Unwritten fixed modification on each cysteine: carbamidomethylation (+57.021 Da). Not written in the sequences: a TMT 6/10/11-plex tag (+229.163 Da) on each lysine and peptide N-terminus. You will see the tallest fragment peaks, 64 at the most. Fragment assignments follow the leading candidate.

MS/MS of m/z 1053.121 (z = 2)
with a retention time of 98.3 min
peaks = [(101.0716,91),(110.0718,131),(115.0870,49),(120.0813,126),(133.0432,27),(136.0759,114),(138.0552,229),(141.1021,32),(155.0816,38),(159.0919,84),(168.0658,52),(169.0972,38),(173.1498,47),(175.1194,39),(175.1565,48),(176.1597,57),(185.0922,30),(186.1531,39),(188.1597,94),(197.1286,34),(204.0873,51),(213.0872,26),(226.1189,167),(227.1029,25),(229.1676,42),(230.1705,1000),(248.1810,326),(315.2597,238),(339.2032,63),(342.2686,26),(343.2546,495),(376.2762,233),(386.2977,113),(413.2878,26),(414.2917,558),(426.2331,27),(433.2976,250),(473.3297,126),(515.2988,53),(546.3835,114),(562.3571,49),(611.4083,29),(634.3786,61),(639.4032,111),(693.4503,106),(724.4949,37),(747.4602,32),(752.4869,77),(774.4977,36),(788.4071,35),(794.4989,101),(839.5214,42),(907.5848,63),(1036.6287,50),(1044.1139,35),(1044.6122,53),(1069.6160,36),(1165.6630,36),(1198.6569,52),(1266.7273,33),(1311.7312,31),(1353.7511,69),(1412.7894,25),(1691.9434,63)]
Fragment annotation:
* 376.28 = y1 +K
* 433.30 = y2 +G
* 546.38 = y3 +L
* 693.45 = y4 +F
* 794.50 = y5 +T
* 907.58 = y6 +L
* 1036.63 = y7 +E
* 1165.66 = y8 +E
* 1266.73 = y9 +T
* 1353.75 = y10 +S
* 1691.94 = y13 +PQL
* 343.25 = b1 +L
* 414.29 = b2 +A
* 639.40 = b4 +PQ
* 752.49 = b5 +L
* 839.52 = b6 +S
* 1069.62 = b8 +TE
* 1198.66 = b9 +E
* 1311.73 = b10 +L
* 1412.79 = b11 +T
* 315.26 = a1
* 386.30 = a2
* 611.41 = a4
* 724.49 = a5
* 1044.11 = p-18^2
* 1044.61 = p-17^2
* 141.10 = internal-AP-28
* 169.10 = internal-AP
* 226.12 = internal-PQ
* 339.20 = internal-PQL
* 426.23 = internal-PQLS
* 101.07 = imm. Q
* 120.08 = imm. F
* 230.17 = cleaved tag
Potential peptides:
- LAPQLSTEELTFLGK | 99%
Modifications: only the fixed ones; Theoretical neutral mass: 2104.2186 Da; Explained intensity: 69%; Bond coverage: 13 of 14; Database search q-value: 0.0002; Protein's organism: Bos taurus

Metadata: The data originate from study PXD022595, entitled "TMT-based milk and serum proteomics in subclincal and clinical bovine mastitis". Organism: Bos taurus. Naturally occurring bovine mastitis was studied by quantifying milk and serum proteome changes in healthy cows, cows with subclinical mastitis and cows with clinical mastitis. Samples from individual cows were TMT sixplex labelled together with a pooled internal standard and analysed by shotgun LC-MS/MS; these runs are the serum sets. Sample details: material: serum. The proteins were cleaved with trypsin. Mass spectrometer used: Q Exactive.